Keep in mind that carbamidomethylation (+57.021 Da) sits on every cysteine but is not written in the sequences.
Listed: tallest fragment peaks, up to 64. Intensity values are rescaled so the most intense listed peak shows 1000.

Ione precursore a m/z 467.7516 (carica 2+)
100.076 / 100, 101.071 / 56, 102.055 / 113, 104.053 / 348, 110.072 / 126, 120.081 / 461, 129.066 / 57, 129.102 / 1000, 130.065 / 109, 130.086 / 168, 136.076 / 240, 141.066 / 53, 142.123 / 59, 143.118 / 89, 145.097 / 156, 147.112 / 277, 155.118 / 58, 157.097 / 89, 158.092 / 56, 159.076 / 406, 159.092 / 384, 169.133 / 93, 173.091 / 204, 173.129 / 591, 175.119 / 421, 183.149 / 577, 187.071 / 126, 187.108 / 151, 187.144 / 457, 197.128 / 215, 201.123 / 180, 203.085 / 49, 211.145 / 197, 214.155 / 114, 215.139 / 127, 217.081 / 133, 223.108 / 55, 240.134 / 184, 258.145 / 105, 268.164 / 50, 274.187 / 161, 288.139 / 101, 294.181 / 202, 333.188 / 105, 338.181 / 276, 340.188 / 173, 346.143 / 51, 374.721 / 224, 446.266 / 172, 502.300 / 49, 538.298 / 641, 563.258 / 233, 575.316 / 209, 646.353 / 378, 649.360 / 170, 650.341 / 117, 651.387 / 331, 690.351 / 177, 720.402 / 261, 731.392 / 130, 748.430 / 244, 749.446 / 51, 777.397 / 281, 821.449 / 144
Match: DAPLSLYR
Estimated probability: 0.95
Not ruled out: none in contention
Formula: C42H67N11O13; Precursor error: -3.6 ppm; Matched intensity: 22%; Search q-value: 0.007; Measured neutral mass: 933.489 Da; Order not shown by the fragments: D1-A2, S5-L6
Ion assignments:
y4: 538.298
y1: 175.119
a2: 159.076
y5: 651.387
y2: 338.181
y6: 748.430
imm(Y): 136.076
y6++: 374.721
b2: 187.071
y1-NH3: 158.092

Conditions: Digestion was done with trypsin. Instrument used: Q Exactive HF. Fragmentation used: HCD.